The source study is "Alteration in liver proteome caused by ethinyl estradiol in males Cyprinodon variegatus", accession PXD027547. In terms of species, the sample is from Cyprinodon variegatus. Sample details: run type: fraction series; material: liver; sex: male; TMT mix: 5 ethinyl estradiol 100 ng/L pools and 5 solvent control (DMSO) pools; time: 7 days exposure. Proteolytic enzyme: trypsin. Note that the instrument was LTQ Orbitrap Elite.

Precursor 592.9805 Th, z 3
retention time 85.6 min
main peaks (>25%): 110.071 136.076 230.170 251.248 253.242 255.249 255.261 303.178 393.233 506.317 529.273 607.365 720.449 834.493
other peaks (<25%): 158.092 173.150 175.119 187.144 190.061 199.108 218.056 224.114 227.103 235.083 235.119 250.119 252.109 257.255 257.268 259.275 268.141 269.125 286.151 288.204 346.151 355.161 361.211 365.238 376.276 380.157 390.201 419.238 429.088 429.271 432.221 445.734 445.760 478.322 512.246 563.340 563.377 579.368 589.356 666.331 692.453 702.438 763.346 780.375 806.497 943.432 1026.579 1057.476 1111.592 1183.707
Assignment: (tmt)-YITLNYNHPEQR (very high, 99%)
PTMs: a TMT 6/10/11-plex tag on the N-terminus
Chemical formula: C77[13C]4H122N21[15N]O23
Calculated mass: 1775.9158 Da
Matched intensity: 70%
Cleavages seen: 11 of 11
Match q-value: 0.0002
From protein: Carboxylic ester hydrolase (A0A3Q2DB06)
Protein positions: 519-530
Precursor neutral mass: 1775.920 Da
Peak assignments: immonium H (110.071); immonium Y (136.076); y1-NH3 (158.092); y1 (175.119); int PE-CO (199.108); int NH-CO (224.114); int PE (227.103); intact tag (230.170); int HP (235.119); int NH (252.109); y2-NH3 (286.151); y2 (303.178); int PEQ (355.161); a1 (365.238); b1 (393.233); y3 (432.221); a2 (478.322); b2 (506.317); y4-NH3 (512.246); y4 (529.273); a3 (579.368); b3-H2O (589.356); b3 (607.365); y5 (666.331); a4 (692.453); b4-H2O (702.438); b4 (720.449); y6-NH3 (763.346); y6 (780.375); a5 (806.497); b5 (834.493); y7 (943.432); y8 (1057.476); b7 (1111.592)